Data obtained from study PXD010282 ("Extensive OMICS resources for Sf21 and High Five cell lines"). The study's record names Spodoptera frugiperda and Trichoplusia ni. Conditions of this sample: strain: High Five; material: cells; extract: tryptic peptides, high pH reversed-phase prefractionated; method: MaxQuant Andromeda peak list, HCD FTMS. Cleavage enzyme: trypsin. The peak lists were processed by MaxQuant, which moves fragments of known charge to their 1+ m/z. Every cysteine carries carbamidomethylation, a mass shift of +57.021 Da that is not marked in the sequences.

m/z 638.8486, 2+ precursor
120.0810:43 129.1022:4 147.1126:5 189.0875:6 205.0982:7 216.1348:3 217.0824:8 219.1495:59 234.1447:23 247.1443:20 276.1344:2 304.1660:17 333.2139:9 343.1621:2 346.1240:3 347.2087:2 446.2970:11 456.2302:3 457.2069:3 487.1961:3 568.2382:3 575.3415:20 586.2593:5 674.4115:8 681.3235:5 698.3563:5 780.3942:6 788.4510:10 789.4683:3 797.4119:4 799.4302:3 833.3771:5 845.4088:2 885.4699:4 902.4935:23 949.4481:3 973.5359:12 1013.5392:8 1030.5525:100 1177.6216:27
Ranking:
* VFGANNVELVSK (secure)
Mods: none
Theoretical neutral mass: 1275.6823 Da
Mass error: +0.3 ppm
Explained intensity: 85%
Bonds covered: 11 of 11
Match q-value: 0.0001
Fragment annotation: 1030.55: y10; 219.15: a2; 120.08: immonium F; 1177.62: y11; 234.14: y2; 902.49: y8; 575.34: y5; 247.14: b2; 304.17: b3; 973.54: y9; 446.30: y4; 788.45: y7; 333.21: y3; 674.41: y6; 205.10: FG internal; 147.11: y1; 586.26: b6-NH3; 129.10: y1-H2O; 885.47: y8-NH3; 457.21: NNVE internal; 216.13: y2-H2O; 343.16: NVE internal; 276.13: FGA internal